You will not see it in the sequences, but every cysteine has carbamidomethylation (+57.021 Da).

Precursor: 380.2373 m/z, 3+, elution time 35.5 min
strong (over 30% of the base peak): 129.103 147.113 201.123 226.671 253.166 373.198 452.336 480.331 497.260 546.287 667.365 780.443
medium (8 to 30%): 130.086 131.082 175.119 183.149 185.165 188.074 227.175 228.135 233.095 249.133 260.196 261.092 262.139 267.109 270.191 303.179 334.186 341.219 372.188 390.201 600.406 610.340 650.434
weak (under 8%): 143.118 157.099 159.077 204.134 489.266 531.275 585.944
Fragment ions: 129.103 [y1-H2O] | 130.086 [y1-NH3] | 147.113 [y1] | 175.119 [b3-H2O^2] | 253.166 [b2-NH3] | 262.139 [y2] | 270.191 [b2] | 372.188 [y3-H2O] | 390.201 [y3] | 452.336 [a4] | 480.331 [b4] | 489.266 [y4] | 546.287 [y5] | 650.434 [b6]
Assignment: LRPLLGVQDK
How sure: 99%
Modified residues: none
Molecular formula: C51H91N15O14
Monoisotopic mass: 1137.6870 Da
Precursor error: +2.7 ppm
Backbone bonds with an ion: 7 of 9
Source protein: Uncharacterized protein (BruAb1_0686, Q57E73)
Position in protein: 133-142
Organism: Brucella abortus

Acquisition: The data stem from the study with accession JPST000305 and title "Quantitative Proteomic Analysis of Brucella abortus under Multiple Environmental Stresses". Source organism: Brucella abortus. Recorded for this sample: strain: 104-M; material: cells. The sample was digested using trypsin. For these measurements the instrument was Q Exactive.